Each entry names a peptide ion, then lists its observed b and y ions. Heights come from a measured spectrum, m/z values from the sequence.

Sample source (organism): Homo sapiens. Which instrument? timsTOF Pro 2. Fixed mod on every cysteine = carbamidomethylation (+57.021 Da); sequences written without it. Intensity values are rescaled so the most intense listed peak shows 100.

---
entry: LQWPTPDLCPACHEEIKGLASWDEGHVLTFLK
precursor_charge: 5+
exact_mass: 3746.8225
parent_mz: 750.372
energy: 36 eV
peaks:
- mz: 242.150
  rel: 100
  label: "b2"
- mz: 407.265
  rel: 83
  label: "y3"
- mz: 428.229
  rel: 17
  label: "b3"
- mz: 522.298
  rel: 98
  label: "y9 2+"
- mz: 621.397
  rel: 48
  label: "y5"
- mz: 716.367
  rel: 83
  label: "y12 2+"
- mz: 720.465
  rel: 49
  label: "y6"
- mz: 836.938
  rel: 46
  label: "y15 2+"
- mz: 838.409
  rel: 68
  label: "b7"
- mz: 900.986
  rel: 89
  label: "y16 2+"
- mz: 951.493
  rel: 55
  label: "b8"
- mz: 1043.588
  rel: 54
  label: "y9"
- mz: 1111.524
  rel: 91
  label: "b9"
- mz: 1123.540
  rel: 34
  label: "b19 2+"
- mz: 1158.615
  rel: 36
  label: "y10"
- mz: 1319.160
  rel: 56
  label: "y23 2+"

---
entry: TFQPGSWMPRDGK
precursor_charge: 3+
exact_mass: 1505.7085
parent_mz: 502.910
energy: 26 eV
peaks:
- mz: 249.123
  rel: 33
  label: "b2"
- mz: 445.221
  rel: 36
  label: "y7 2+"
- mz: 517.248
  rel: 48
  label: "y9 2+"
- mz: 565.774
  rel: 100
  label: "y10 2+"
- mz: 572.315
  rel: 32
  label: "y5"
- mz: 629.803
  rel: 38
  label: "y11 2+"
- mz: 703.356
  rel: 51
  label: "y6"
- mz: 889.435
  rel: 17
  label: "y7"
- mz: 976.467
  rel: 30
  label: "y8"
- mz: 1033.488
  rel: 24
  label: "y9"
- mz: 1130.541
  rel: 22
  label: "y10"

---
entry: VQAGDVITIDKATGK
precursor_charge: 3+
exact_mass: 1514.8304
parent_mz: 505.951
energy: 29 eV
peaks:
- mz: 228.134
  rel: 23
  label: "b2"
- mz: 299.171
  rel: 32
  label: "b3"
- mz: 305.182
  rel: 24
  label: "y3"
- mz: 366.716
  rel: 22
  label: "y7 2+"
- mz: 376.219
  rel: 46
  label: "y4"
- mz: 417.240
  rel: 29
  label: "y8 2+"
- mz: 471.220
  rel: 30
  label: "b5"
- mz: 473.782
  rel: 29
  label: "y9 2+"
- mz: 504.314
  rel: 69
  label: "y5"
- mz: 523.316
  rel: 26
  label: "y10 2+"
- mz: 570.288
  rel: 16
  label: "b6"
- mz: 580.830
  rel: 32
  label: "y11 2+"
- mz: 609.340
  rel: 26
  label: "y12 2+"
- mz: 619.341
  rel: 33
  label: "y6"
- mz: 644.859
  rel: 87
  label: "y13 2+"
- mz: 683.372
  rel: 29
  label: "b7"
- mz: 708.888
  rel: 40
  label: "y14 2+"
- mz: 732.425
  rel: 51
  label: "y7"
- mz: 833.473
  rel: 100
  label: "y8"
- mz: 946.557
  rel: 90
  label: "y9"
- mz: 1045.625
  rel: 10
  label: "y10"
- mz: 1160.652
  rel: 20
  label: "y11"
- mz: 1217.674
  rel: 12
  label: "y12"
- mz: 1288.711
  rel: 7
  label: "y13"

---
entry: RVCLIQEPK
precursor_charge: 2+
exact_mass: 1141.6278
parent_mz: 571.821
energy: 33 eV
peaks:
- mz: 244.166
  rel: 51
  label: "y2"
- mz: 373.208
  rel: 38
  label: "y3"
- mz: 501.267
  rel: 33
  label: "y4"
- mz: 529.292
  rel: 9
  label: "b4"
- mz: 614.351
  rel: 34
  label: "y5"
- mz: 642.376
  rel: 72
  label: "b5"
- mz: 727.435
  rel: 9
  label: "y6"
- mz: 770.434
  rel: 64
  label: "b6"
- mz: 887.466
  rel: 31
  label: "y7"
- mz: 899.477
  rel: 100
  label: "b7"
- mz: 996.530
  rel: 16
  label: "b8"

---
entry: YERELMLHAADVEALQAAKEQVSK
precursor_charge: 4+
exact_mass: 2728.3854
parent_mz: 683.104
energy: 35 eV
peaks:
- mz: 333.213
  rel: 44
  label: "y3"
- mz: 411.694
  rel: 38
  label: "b6 2+"
- mz: 430.745
  rel: 2
  label: "y8 2+"
- mz: 461.272
  rel: 41
  label: "y4"
- mz: 494.775
  rel: 21
  label: "y9 2+"
- mz: 536.766
  rel: 29
  label: "b8 2+"
- mz: 551.317
  rel: 26
  label: "y10 2+"
- mz: 572.284
  rel: 33
  label: "b9 2+"
- mz: 578.257
  rel: 33
  label: "b4"
- mz: 586.835
  rel: 30
  label: "y11 2+"
- mz: 590.314
  rel: 30
  label: "y5"
- mz: 607.803
  rel: 28
  label: "b10 2+"
- mz: 665.316
  rel: 100
  label: "b11 2+"
- mz: 691.341
  rel: 15
  label: "b5"
- mz: 700.891
  rel: 27
  label: "y13 2+"
- mz: 714.851
  rel: 48
  label: "b12 2+"
- mz: 718.409
  rel: 26
  label: "y6"
- mz: 758.404
  rel: 2
  label: "y14 2+"
- mz: 779.372
  rel: 42
  label: "b13 2+"
- mz: 789.446
  rel: 46
  label: "y7"
- mz: 793.923
  rel: 45
  label: "y15 2+"
- mz: 814.891
  rel: 74
  label: "b14 2+"
- mz: 822.381
  rel: 34
  label: "b6"
- mz: 829.441
  rel: 30
  label: "y16 2+"
- mz: 860.484
  rel: 45
  label: "y8"
- mz: 871.433
  rel: 37
  label: "b15 2+"
- mz: 897.971
  rel: 24
  label: "y17 2+"
- mz: 935.462
  rel: 34
  label: "b16 2+"
- mz: 935.466
  rel: 27
  label: "b7"
- mz: 954.513
  rel: 20
  label: "y18 2+"
- mz: 988.542
  rel: 21
  label: "y9"
- mz: 1006.499
  rel: 6
  label: "b18 2+"
- mz: 1072.524
  rel: 25
  label: "b8"
- mz: 1101.626
  rel: 15
  label: "y10"
- mz: 1172.663
  rel: 26
  label: "y11"
- mz: 1199.097
  rel: 18
  label: "b21 2+"
- mz: 1214.599
  rel: 18
  label: "b10"

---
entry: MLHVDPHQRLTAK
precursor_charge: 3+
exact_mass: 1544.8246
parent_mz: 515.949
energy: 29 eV
peaks:
- mz: 245.132
  rel: 17
  label: "b2"
- mz: 382.191
  rel: 13
  label: "b3"
- mz: 427.254
  rel: 52
  label: "y7 2+"
- mz: 432.282
  rel: 40
  label: "y4"
- mz: 475.780
  rel: 85
  label: "y8 2+"
- mz: 533.294
  rel: 65
  label: "y9 2+"
- mz: 582.828
  rel: 42
  label: "y10 2+"
- mz: 596.286
  rel: 73
  label: "b5"
- mz: 651.357
  rel: 100
  label: "y11 2+"
- mz: 693.339
  rel: 22
  label: "b6"
- mz: 700.367
  rel: 55
  label: "b12 2+"
- mz: 707.899
  rel: 72
  label: "y12 2+"
- mz: 716.441
  rel: 58
  label: "y6"
- mz: 853.500
  rel: 52
  label: "y7"
- mz: 950.553
  rel: 33
  label: "y8"
- mz: 1065.580
  rel: 26
  label: "y9"
- mz: 1114.557
  rel: 60
  label: "b9"
- mz: 1164.648
  rel: 24
  label: "y10"